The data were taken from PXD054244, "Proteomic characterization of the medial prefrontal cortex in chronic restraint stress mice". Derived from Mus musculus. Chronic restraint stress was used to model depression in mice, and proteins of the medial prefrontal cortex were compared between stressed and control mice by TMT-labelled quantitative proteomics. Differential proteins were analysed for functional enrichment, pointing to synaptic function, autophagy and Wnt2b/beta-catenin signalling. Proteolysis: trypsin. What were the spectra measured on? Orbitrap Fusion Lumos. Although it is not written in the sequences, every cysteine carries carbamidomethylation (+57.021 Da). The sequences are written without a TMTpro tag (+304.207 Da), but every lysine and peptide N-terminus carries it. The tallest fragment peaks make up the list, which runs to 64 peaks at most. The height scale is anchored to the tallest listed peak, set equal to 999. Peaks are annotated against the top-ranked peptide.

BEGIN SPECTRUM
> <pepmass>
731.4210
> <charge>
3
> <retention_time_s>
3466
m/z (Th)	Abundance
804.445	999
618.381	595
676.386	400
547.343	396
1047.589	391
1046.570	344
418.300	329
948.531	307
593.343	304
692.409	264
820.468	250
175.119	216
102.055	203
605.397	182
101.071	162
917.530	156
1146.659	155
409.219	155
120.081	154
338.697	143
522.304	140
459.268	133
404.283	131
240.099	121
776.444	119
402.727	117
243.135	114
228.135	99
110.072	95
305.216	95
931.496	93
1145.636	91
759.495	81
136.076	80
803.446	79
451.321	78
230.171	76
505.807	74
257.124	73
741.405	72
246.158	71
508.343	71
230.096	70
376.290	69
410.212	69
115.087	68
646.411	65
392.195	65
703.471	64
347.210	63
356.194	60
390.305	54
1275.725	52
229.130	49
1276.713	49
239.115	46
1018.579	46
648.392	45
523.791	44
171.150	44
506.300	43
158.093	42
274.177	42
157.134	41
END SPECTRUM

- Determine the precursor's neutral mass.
  2191.241 Da, the result of (m/z minus 1.00728) times 3.

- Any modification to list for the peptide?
  None to report.

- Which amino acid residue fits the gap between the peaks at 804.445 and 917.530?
  Between the peaks lies a gap of 113.085, matching leucine or isoleucine (L/I), for which the residue mass is 113.084.

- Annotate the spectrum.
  {"y1 +R": 175.119, "y2 +A": 246.158, "y3 +Y": 409.219, "y4 +L": 522.304, "y5 +A": 593.343, "y6 +V": 692.409, "y7 +Q": 820.468, "y8 +Q": 948.531, "y9 +V": 1047.589, "y10 +V": 1146.659, "b1 +I": 418.300, "b2 +E": 547.343, "b3 +E": 676.386, "b4 +Q": 804.445, "b5 +L": 917.530, "b6 +E": 1046.570, "b7 +V": 1145.636, "y1-NH3": 158.093, "y2-NH3": 229.130, "y3-NH3": 392.195, "y7-NH3": 803.446, "y8-NH3": 931.496, "a1": 390.305, "a3": 648.392, "a4": 776.444, "a6": 1018.579, "VQ internal": 228.135, "LE internal": 243.135, "QQ internal": 257.124, "VQQ internal": 356.194, "immonium Q": 101.071, "immonium E": 102.055, "immonium Y": 136.076, "cleaved tag": 305.216}

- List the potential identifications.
  IEEQLEVVQQVALYAR
P(correct): 0.90

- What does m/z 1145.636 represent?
  m/z 1145.636 is identified as b7, representing the first 7 residues (IEEQLEV), charge 1+.

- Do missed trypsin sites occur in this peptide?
  No.

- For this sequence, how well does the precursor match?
  Calc. m/z 731.4131, error +10.9 ppm.

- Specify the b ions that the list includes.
  b1, b2, b3, b4, b5, b6 and b7.